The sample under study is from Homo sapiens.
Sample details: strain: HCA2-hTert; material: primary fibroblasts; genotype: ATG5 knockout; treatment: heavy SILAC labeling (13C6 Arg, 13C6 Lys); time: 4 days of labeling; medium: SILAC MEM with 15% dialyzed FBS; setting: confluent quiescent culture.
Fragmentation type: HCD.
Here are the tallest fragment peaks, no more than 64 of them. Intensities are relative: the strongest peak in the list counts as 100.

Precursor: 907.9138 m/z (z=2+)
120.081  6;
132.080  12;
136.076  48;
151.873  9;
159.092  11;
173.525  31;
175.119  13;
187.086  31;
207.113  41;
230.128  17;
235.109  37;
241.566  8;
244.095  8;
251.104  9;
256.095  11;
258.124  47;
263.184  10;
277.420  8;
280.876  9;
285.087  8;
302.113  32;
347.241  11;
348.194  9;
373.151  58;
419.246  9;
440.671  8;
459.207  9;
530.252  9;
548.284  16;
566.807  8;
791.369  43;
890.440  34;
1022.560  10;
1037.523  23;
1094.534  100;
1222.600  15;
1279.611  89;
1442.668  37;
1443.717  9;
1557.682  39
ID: AWDYGQGFVNEEMIR (high, 99%)
Elemental formula: C81H115N21O25S
Cleavages seen: 11 of 14
Source protein: NADH-cytochrome b5 reductase 3 (CYB5R3, P00387)
Protein positions: 245-259
Peak assignments: 120.081 (immonium F), 136.076 (immonium Y), 159.092 (immonium W), 175.119 (y1), 230.128 (a2), 244.095 (int NE), 258.124 (b2), 302.113 (int WD), 373.151 (b3), 419.246 (y3), 548.284 (y4), 791.369 (y6), 890.440 (y7), 1037.523 (y8), 1094.534 (y9), 1222.600 (y10), 1279.611 (y11), 1442.668 (y12), 1557.682 (y13)